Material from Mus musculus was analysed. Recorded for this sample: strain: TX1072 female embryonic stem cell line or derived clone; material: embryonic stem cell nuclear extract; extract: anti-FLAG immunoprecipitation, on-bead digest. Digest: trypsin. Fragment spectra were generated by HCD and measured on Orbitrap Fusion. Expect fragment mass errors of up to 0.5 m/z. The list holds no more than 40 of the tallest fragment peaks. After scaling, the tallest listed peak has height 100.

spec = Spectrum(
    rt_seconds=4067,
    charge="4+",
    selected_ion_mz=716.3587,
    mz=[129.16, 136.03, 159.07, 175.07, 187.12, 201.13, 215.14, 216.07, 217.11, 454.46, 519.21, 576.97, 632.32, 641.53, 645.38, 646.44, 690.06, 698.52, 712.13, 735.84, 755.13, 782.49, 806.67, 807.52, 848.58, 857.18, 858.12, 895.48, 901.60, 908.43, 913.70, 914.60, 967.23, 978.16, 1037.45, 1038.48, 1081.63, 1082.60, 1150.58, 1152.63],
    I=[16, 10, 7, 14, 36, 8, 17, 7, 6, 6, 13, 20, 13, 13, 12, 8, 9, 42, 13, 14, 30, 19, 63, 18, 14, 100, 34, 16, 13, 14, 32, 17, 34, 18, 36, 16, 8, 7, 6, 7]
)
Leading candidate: FSKVEDMAELTCLNEASVLHNLKDR
Estimated probability: 0.99
Mods: none | Formula: C122H200N34O41S2 | Mass error: +0.2 ppm | Intensity explained: 64% | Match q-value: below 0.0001 | Protein match: Myosin-10 (Myh10, Q61879) | Residues: 84-108 | Taxon: Mus musculus | Order not shown by the fragments: F1-A8, S17-V18, N21-D24
Peak identities:
175.07: y1
645.38: y5
782.49: y6
895.48: y7
1081.63: y9
1152.63: y10
576.97: y10 2+
641.53: y11 2+
698.52: y12 2+
755.13: y13 2+
806.67: y14 2+
857.18: y15 2+
913.70: y16 2+
978.16: y17 2+
908.43: b8
1037.45: b9
519.21: b9 2+
1150.58: b10
712.13: prec-H2O 4+
1038.48: b9 iso1
1082.60: y9 iso1